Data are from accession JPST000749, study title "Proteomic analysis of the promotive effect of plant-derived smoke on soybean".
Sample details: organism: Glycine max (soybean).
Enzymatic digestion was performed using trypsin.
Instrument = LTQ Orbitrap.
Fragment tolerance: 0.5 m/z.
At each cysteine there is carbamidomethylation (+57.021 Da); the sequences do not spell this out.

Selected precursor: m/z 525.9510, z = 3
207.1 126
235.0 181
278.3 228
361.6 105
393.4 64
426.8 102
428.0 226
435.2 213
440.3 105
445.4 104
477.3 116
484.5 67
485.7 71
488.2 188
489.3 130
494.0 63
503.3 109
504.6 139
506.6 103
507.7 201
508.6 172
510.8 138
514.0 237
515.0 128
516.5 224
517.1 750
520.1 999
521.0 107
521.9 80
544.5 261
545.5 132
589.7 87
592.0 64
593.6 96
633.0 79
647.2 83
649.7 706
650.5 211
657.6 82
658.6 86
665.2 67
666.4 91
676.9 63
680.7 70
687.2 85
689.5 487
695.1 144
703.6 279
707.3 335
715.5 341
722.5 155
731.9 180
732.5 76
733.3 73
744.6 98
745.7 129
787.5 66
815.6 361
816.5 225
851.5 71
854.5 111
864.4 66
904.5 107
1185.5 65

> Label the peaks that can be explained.
278.3: y2 +MK
707.3: y6
854.5: y7 +F
428.0: y7²⁺
633.0: y12²⁺
689.5: y13²⁺ +I
722.5: b8
435.2: b9²⁺ +F
1185.5: b12 +GCV
593.6: b12²⁺
649.7: b13²⁺ +L
715.5: b14²⁺ +M
851.5: b9-H2O
520.1: p-H2O³⁺

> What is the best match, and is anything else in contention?
- VVIANGPAFGCVLMK | very likely, 95%

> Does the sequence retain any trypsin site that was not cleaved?
No.

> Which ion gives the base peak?
The ion p-H2O³⁺ accounts for m/z 520.1: the whole peptide after loss of water.

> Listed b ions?
b8, b9, b12, b13 and b14.

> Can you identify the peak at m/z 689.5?
The peak at m/z 689.5 is y13²⁺: the last 13 residues (IANGPAFGCVLMK), charge 2+.